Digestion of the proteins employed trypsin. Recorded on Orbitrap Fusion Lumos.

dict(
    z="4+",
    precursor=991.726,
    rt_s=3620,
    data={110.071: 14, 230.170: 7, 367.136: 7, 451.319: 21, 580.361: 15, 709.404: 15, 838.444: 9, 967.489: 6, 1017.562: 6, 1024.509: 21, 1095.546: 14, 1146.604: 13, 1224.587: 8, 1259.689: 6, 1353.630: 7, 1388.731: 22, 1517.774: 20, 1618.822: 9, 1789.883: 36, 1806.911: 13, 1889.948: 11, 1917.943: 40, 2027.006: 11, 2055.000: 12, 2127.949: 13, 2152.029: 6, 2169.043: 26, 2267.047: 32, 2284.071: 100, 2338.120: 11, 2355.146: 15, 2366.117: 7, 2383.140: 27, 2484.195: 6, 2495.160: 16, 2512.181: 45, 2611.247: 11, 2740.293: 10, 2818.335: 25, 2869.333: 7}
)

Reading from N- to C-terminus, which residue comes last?
Lysine (K).

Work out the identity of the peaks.
* 451.319 = y1 +K[TMTpro]
* 580.361 = y2 +E
* 709.404 = y3 +E
* 838.444 = y4 +E
* 967.489 = y5 +E
* 1024.509 = y6 +G
* 1095.546 = y7 +A
* 1224.587 = y8 +E
* 1353.630 = y9 +E
* 1017.562 = b6
* 1146.604 = b7 +E
* 1259.689 = b8 +L
* 1388.731 = b9 +E
* 1517.774 = b10 +E
* 1618.822 = b11 +T
* 1789.883 = b13 +GN
* 1917.943 = b14 +Q
* 2055.000 = b15 +H
* 2169.043 = b16 +N
* 2284.071 = b17 +D
* 2383.140 = b18 +V
* 2512.181 = b19 +E
* 2611.247 = b20 +V
* 2740.293 = b21 +E
* 2869.333 = b22 +E
* 2152.029 = b16-NH3
* 2267.047 = b17-NH3
* 2366.117 = b18-NH3
* 2495.160 = b19-NH3
* 1889.948 = a14
* 2027.006 = a15
* 2355.146 = a18
* 2484.195 = a19
* 367.136 = HND internal
* 110.071 = imm. H

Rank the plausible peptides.
[TMTpro]-VAQREEELEETGNQHNDVEVEEAGEEEEK[TMTpro] (prob. 99%)